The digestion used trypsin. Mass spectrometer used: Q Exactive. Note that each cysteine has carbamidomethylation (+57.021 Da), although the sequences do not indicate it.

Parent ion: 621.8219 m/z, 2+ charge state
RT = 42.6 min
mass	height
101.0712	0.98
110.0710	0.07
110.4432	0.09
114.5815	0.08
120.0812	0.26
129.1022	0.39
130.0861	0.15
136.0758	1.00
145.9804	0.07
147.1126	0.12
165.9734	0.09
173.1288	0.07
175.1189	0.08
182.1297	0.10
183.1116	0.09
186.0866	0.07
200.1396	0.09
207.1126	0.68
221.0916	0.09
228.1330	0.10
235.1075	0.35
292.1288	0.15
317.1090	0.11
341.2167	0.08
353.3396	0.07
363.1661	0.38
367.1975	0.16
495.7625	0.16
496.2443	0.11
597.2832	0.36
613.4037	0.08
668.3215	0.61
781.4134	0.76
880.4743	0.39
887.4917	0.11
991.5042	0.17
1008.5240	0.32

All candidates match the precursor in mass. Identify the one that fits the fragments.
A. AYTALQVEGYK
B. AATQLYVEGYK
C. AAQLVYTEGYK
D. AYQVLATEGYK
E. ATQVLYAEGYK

(D)
Count the b and y ions that match: 5 for A, 3 for B, 4 for C, 10 for D and 3 for E.

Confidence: 0.99
Peaks accounted for: 101.07 -> imm Q, 129.10 -> y1-H2O, 130.09 -> y1-NH3, 136.08 -> imm Y, 147.11 -> y1, 200.14 -> QV-CO internal, 207.11 -> a2, 221.09 -> GY internal, 228.13 -> QV internal, 235.11 -> b2, 292.13 -> YQ internal, 341.22 -> QVL internal, 363.17 -> b3, 367.20 -> y3, 495.76 -> y9-H2O²⁺, 496.24 -> y4, 597.28 -> y5, 668.32 -> y6, 781.41 -> y7, 880.47 -> y8, 991.50 -> y9-NH3, 1008.52 -> y9